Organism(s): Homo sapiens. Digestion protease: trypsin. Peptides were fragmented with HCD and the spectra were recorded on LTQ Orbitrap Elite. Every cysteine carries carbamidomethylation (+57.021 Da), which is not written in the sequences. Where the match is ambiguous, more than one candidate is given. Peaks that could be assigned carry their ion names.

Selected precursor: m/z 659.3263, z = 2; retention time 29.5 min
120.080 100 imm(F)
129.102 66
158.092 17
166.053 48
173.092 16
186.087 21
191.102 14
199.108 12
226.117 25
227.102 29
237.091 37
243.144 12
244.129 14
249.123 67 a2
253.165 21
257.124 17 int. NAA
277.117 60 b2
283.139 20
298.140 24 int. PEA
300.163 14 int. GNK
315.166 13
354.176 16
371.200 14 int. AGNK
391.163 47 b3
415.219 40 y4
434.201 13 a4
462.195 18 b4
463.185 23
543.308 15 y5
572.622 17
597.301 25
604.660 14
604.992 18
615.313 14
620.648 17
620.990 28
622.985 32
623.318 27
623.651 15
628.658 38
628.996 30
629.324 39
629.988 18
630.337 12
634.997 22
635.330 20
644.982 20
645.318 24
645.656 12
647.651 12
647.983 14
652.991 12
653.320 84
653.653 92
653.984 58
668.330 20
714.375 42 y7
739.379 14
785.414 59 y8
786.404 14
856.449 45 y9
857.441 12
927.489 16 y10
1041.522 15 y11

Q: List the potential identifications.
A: FENAAAGNKPEAV - almost certain, 99%

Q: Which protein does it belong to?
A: Actin-related protein 2/3 complex subunit 2 (ARPC2, O15144), residues 19 to 31.